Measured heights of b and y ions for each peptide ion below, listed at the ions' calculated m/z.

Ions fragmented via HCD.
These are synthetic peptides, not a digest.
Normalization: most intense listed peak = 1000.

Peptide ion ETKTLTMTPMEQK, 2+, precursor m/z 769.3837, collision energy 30
147.113 = 171 [y1]
275.171 = 216 [y2]
359.193 = 126 [b3]
404.214 = 102 [y3]
460.240 = 201 [b4]
535.254 = 35 [y4]
573.324 = 118 [b5]
632.302 = 1000 [b11(2+)]
632.307 = 1000 [y5]
654.339 = 447 [y11(2+)]
704.862 = 202 [y12(2+)]
733.355 = 442 [y6]
864.395 = 347 [y7]
906.460 = 85 [b8]
965.443 = 925 [y8]
1078.527 = 565 [y9]
1179.575 = 717 [y10]
1263.596 = 50 [b11]
1307.670 = 47 [y11]

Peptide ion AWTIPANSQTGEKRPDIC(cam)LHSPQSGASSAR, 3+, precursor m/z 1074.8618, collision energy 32
175.119 = 29 [y1]
258.124 = 308 [b2]
359.171 = 490 [b3]
420.220 = 8 [y4]
430.715 = 12 [y9(2+)]
472.255 = 16 [b4]
542.760 = 8 [y11(2+)]
548.279 = 12 [y6]
635.311 = 10 [y7]
679.318 = 8 [y13(2+)]
735.860 = 21 [y14(2+)]
841.899 = 10 [y16(2+)]
860.422 = 141 [y9]
919.950 = 22 [y17(2+)]
947.454 = 94 [y10]
983.997 = 72 [y18(2+)]
1077.029 = 39 [y20(2+)]
1084.513 = 34 [y11]
1127.548 = 36 [b11]
1127.553 = 36 [y21(2+)]
1191.583 = 24 [y22(2+)]
1235.099 = 42 [y23(2+)]
1292.120 = 38 [y24(2+)]
1327.639 = 49 [y25(2+)]
1357.628 = 15 [y13]
1376.165 = 1000 [y26(2+)]
1432.707 = 41 [y27(2+)]
1470.712 = 45 [y14]
1483.231 = 62 [y28(2+)]

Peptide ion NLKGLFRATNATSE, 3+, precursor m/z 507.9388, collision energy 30
148.060 = 1000 [y1]
228.134 = 116 [b2]
235.092 = 499 [y2]
413.251 = 63 [b4]
415.256 = 36 [b7(2+)]
526.335 = 193 [b5]
558.320 = 363 [b10(2+)]
593.838 = 253 [b11(2+)]
644.362 = 148 [b12(2+)]
704.383 = 180 [y13(2+)]

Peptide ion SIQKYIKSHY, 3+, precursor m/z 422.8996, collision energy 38
182.081 = 320 [y1]
201.123 = 200 [b2]
267.637 = 9 [y4(2+)]
319.140 = 1000 [y2]
324.179 = 21 [y5(2+)]
329.182 = 71 [b3]
405.711 = 46 [y6(2+)]
406.172 = 677 [y3]
457.277 = 17 [b4]
469.758 = 71 [y7(2+)]
533.788 = 12 [y8(2+)]
534.267 = 480 [y4]
543.309 = 7 [b9(2+)]
590.330 = 5 [y9(2+)]
620.340 = 79 [b5]
647.351 = 280 [y5]
810.414 = 262 [y6]
938.509 = 47 [y7]

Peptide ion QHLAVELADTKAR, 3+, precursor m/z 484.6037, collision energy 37
175.119 = 232 [y1]
187.629 = 25 [y3(2+)]
225.627 = 2 [b4(2+)]
238.153 = 238 [y4(2+)]
246.156 = 251 [y2]
266.125 = 107 [b2]
295.666 = 89 [y5(2+)]
331.185 = 117 [y6(2+)]
339.682 = 4 [b6(2+)]
374.251 = 232 [y3]
379.209 = 127 [b3]
387.727 = 74 [y7(2+)]
396.224 = 3 [b7(2+)]
450.246 = 91 [b4]
452.248 = 37 [y8(2+)]
475.299 = 713 [y4]
501.783 = 28 [y9(2+)]
537.301 = 27 [y10(2+)]
549.314 = 90 [b5]
590.326 = 729 [y5]
593.843 = 10 [y11(2+)]
661.363 = 1000 [y6]
662.373 = 255 [y12(2+)]
678.357 = 123 [b6]
774.447 = 331 [y7]
791.441 = 25 [b7]
903.489 = 203 [y8]
1002.558 = 46 [y9]
1073.595 = 27 [y10]

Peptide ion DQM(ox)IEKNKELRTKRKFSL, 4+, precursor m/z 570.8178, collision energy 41
132.102 = 514 [y1]
219.134 = 85 [y2]
244.093 = 523 [b2]
391.128 = 182 [b3]
518.325 = 225 [y8(2+)]
550.005 = 209 [y13(3+)]
574.867 = 1000 [y9(2+)]
593.020 = 306 [y14(3+)]
630.714 = 177 [y15(3+)]
639.388 = 428 [y10(2+)]
679.726 = 372 [y16(3+)]
703.436 = 598 [y11(2+)]
717.056 = 104 [b17(3+)]
760.457 = 617 [y12(2+)]
824.504 = 527 [y13(2+)]
889.026 = 494 [y14(2+)]
945.568 = 112 [y15(2+)]

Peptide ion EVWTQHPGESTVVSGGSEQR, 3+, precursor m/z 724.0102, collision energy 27
175.119 = 29 [y1]
229.118 = 125 [b2]
303.178 = 46 [y2]
360.667 = 60 [y7(2+)]
410.201 = 60 [y8(2+)]
415.198 = 40 [b3]
432.220 = 48 [y3]
516.245 = 12 [b4]
519.252 = 45 [y4]
576.274 = 158 [y5]
626.783 = 57 [b11(2+)]
633.295 = 514 [y6]
644.304 = 28 [b5]
646.807 = 12 [y13(2+)]
676.318 = 69 [b12(2+)]
695.334 = 34 [y14(2+)]
720.327 = 1000 [y7]
725.852 = 19 [b13(2+)]
763.863 = 29 [y15(2+)]
769.368 = 22 [b14(2+)]
781.363 = 41 [b6]
819.396 = 581 [y8]
827.893 = 24 [y16(2+)]
878.416 = 109 [b7]
878.416 = 109 [y17(2+)]
918.464 = 69 [y9]
971.456 = 282 [y18(2+)]
1064.480 = 20 [b9]
1106.544 = 16 [y11]
1252.559 = 51 [b11]
1351.628 = 61 [b12]
1389.661 = 39 [y14]
1450.696 = 15 [b13]

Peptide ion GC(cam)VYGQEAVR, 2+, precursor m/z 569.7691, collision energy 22
175.119 = 84 [y1]
218.059 = 623 [b2]
274.187 = 46 [y2]
317.128 = 535 [b3]
345.224 = 51 [y3]
411.709 = 25 [y7(2+)]
461.243 = 135 [y8(2+)]
474.267 = 79 [y4]
480.191 = 112 [b4]
537.213 = 22 [b5]
541.258 = 46 [y9(2+)]
602.326 = 74 [y5]
659.347 = 580 [y6]
665.271 = 20 [b6]
794.314 = 16 [b7]
822.410 = 1000 [y7]
865.351 = 16 [b8]
921.479 = 402 [y8]
964.419 = 34 [b9]

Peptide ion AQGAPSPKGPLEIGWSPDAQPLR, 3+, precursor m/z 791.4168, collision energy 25
175.119 = 28 [y1]
200.103 = 246 [b2]
257.124 = 281 [b3]
328.162 = 421 [b4]
385.256 = 158 [y3]
398.719 = 365 [y7(2+)]
442.235 = 172 [y8(2+)]
512.246 = 65 [b6]
513.314 = 43 [y4]
535.275 = 47 [y9(2+)]
563.786 = 27 [y10(2+)]
567.301 = 135 [b12(2+)]
584.352 = 104 [y5]
620.328 = 61 [y11(2+)]
623.843 = 84 [b13(2+)]
652.354 = 127 [b14(2+)]
684.849 = 9 [y12(2+)]
699.378 = 52 [y6]
737.394 = 26 [b8]
745.394 = 130 [b15(2+)]
788.910 = 273 [b16(2+)]
789.917 = 121 [y14(2+)]
796.431 = 1000 [y7]
883.463 = 571 [y8]
930.468 = 17 [b19(2+)]
931.002 = 54 [y17(2+)]
974.518 = 22 [y18(2+)]
994.497 = 44 [b20(2+)]
1004.552 = 31 [b11]
1023.044 = 833 [y19(2+)]
1058.563 = 33 [y20(2+)]
1069.542 = 184 [y9]
1087.074 = 370 [y21(2+)]
1099.566 = 10 [b22(2+)]
1126.564 = 303 [y10]
1133.595 = 142 [b12]
1239.648 = 40 [y11]
1246.679 = 91 [b13]
1303.700 = 123 [b14]
1489.780 = 29 [b15]
1576.812 = 53 [b16]
1578.828 = 29 [y14]

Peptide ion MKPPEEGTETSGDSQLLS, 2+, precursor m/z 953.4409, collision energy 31
219.134 = 261 [y2]
260.143 = 1000 [b2]
680.290 = 226 [b13(2+)]
712.333 = 109 [b6]
723.806 = 121 [b14(2+)]
787.836 = 397 [b15(2+)]
844.378 = 231 [b16(2+)]
999.445 = 134 [b9]
1244.546 = 123 [b12]
1359.573 = 242 [b13]
1446.605 = 188 [b14]
1574.664 = 488 [b15]
1646.739 = 307 [y16]
1687.748 = 120 [b16]

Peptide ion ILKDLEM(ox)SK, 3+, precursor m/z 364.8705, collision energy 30
147.113 = 949 [y1]
234.145 = 256 [y2]
381.180 = 282 [y3]
433.718 = 488 [y7(2+)]
470.297 = 359 [b4]
510.223 = 97 [y4]
623.307 = 256 [y5]
738.334 = 1000 [y6]
866.429 = 83 [y7]

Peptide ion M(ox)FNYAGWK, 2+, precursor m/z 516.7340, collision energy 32
147.113 = 577 [y1]
295.111 = 344 [b2]
333.192 = 286 [y2]
390.214 = 784 [y3]
409.154 = 152 [b3]
461.251 = 609 [y4]
572.217 = 57 [b4]
624.314 = 551 [y5]
643.254 = 12 [b5]
700.276 = 13 [b6]
738.357 = 1000 [y6]
885.425 = 449 [y7]